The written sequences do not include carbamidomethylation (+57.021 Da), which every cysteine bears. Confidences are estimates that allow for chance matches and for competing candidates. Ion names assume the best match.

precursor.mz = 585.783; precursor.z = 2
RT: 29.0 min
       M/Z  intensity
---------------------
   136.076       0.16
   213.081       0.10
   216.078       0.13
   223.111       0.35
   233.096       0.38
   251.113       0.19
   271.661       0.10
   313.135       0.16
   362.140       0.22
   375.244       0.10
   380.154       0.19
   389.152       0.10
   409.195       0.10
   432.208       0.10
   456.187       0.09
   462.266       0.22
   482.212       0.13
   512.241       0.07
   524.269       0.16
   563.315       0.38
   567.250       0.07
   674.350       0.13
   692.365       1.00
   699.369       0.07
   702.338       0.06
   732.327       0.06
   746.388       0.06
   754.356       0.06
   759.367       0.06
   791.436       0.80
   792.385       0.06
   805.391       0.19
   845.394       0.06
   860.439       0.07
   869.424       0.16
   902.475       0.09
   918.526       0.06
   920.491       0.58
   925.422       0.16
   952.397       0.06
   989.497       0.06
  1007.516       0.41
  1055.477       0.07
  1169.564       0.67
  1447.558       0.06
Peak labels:
  375.244 y3 +TVR
  462.266 y4 +S
  563.315 y5 +T
  692.365 y6 +E
  791.436 y7 +V
  920.491 y8 +E
  1007.516 y9 +S
  380.154 b3 +YSE
  674.350 y6-H2O
  902.475 y8-H2O
  989.497 y9-H2O
  233.096 b2-H2O
  362.140 b3-H2O
  223.111 a2
  136.076 Imm-Y
Interpretation: YSEVETSTVR
Match probability: 0.99
Other possibilities: none
PTMs: none
Elemental formula: C49H79N13O20
Calculated monoisotopic mass: 1169.5564 Da
Intensity explained: 59%
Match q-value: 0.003
Measured neutral mass: 1169.551 Da
Order taken from the database: T8-R10

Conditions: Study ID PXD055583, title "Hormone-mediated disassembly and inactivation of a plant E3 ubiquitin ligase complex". Organism(s): Arabidopsis thaliana. Samples loaded on concentrator gel, in-gel trypsin digestion (Bruker Proteineer); nanoLC on BEH C18 column, 150 min gradient; TripleTOF 5600, positive ESI, information-dependent acquisition. The peptides result from digestion with trypsin. Measurements were performed with TripleTOF 5600 as the instrument.